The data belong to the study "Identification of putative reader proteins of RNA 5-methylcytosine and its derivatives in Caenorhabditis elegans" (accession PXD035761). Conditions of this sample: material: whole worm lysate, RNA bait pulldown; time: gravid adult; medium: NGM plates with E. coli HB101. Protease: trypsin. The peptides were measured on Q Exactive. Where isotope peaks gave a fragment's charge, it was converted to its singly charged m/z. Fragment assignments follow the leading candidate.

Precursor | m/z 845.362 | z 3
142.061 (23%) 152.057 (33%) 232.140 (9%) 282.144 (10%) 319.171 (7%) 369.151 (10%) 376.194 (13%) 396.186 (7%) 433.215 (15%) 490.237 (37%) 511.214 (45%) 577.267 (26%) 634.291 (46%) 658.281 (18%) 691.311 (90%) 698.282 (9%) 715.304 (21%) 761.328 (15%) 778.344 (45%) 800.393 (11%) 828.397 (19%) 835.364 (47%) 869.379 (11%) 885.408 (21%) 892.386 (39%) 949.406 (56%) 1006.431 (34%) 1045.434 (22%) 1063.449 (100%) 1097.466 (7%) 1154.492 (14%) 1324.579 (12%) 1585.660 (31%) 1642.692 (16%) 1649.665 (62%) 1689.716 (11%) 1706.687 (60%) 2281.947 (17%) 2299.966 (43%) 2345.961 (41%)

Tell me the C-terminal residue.
Arginine, R.

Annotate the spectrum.
232.140: y2 +GR
319.171: y3 +S
376.194: y4 +G
433.215: y5 +G
490.237: y6 +G
577.267: y7 +S
634.291: y8 +G
691.311: y9 +G
778.344: y10 +S
835.364: y11 +G
892.386: y12 +G
949.406: y13 +G
1006.431: y14 +G
1063.449: y15 +G
1649.665: y23
1706.687: y24 +G
885.408: b9
1324.579: b16
1585.660: b19 +M[Oxidation]GG
1642.692: b20 +G
1045.434: y15-H2O
2299.966: y30-CH4SO
2345.961: y30-H2O
282.144: internal PPS
396.186: internal PPSN
511.214: internal PPSND
658.281: internal PPSNDF

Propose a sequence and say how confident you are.
GLPPSNDFGPGGGGGGM[Oxidation]GGGGGSGGSGGGSGR
Probability: 95%

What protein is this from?
C3H1-type domain-containing protein (CELE_Y53G8AR.9, Q9N3F7), residues 179 to 210.

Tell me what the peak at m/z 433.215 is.
m/z 433.215 is labelled y5, which refers to the last 5 residues (GGSGR), charge 1+.

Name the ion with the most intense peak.
The identity of the m/z 1063.449 peak is y15: the last 15 residues (GGGGGSGGSGGGSGR), charge 1+.